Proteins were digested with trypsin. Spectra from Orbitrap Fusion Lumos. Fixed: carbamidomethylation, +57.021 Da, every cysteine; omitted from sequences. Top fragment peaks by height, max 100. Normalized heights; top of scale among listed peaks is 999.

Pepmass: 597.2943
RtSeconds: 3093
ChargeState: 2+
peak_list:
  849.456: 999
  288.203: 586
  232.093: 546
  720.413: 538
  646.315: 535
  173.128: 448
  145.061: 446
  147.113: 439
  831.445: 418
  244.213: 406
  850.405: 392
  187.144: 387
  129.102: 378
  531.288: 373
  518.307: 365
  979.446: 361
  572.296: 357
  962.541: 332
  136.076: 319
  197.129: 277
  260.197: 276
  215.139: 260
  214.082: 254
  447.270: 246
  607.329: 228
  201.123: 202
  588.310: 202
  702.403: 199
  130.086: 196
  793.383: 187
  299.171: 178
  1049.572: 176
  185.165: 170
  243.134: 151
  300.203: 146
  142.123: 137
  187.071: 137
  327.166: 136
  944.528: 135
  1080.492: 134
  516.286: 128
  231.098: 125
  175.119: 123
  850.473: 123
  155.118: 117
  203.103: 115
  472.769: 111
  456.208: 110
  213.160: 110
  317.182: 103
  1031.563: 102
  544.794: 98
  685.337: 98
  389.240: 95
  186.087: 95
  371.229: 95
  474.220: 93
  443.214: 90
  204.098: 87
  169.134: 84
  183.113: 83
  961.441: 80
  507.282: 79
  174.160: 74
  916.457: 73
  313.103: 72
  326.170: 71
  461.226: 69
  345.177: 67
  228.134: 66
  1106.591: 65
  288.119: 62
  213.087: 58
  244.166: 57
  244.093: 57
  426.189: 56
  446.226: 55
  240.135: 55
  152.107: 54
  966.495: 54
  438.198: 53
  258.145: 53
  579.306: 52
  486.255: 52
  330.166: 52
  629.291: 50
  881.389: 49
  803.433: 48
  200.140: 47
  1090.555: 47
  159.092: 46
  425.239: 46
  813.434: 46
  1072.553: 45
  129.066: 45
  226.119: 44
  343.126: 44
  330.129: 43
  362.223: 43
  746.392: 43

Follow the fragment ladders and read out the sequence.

Precursor record: m/z 597.2943 | charge 2+ | neutral mass 1192.574 Da.

y series, read from the C-terminus, starting from water plus a proton (19.018):
y1 175.119: +156.101 = R
y2 288.203: +113.084 = L/I
y(n) 531.288: +243.085 = possibly D + Q, or E + N, or G + W
y(n) 646.315: +115.027 = a gap consistent with D
y(n) 793.383: +147.068 = F
y(n) 850.405: +57.022 = G
y(n) 979.446: +129.041 = E
y(n) 1080.492: +101.046 = T
Beyond the last y ion, up to the whole peptide (MH+): 113.09 = L/I

Sequence with mass gaps: LTEGF{115.027}{243.085}LR. Any L could be I.

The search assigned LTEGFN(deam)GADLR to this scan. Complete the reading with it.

N(deam) weighs 115.027, for the gap of 115.027.
GAD weighs 243.086, for the gap of 243.085.
Peptide mass: 1192.572 Da (calculated).

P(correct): 0.99
Peak assignments:
mz,ion
288.203,y_2
646.315,y_6
850.405,y_8
187.144,a_2
531.288,y_5
979.446,y_9
197.129,b_2-H2O
215.139,b_2
793.383,y_7
1080.492,y_10
175.119,y_1
961.441,y_9-H2O
326.170,b_3-H2O
288.119,internal-TEG
244.093,internal-N(deam)GA
629.291,y_6-NH3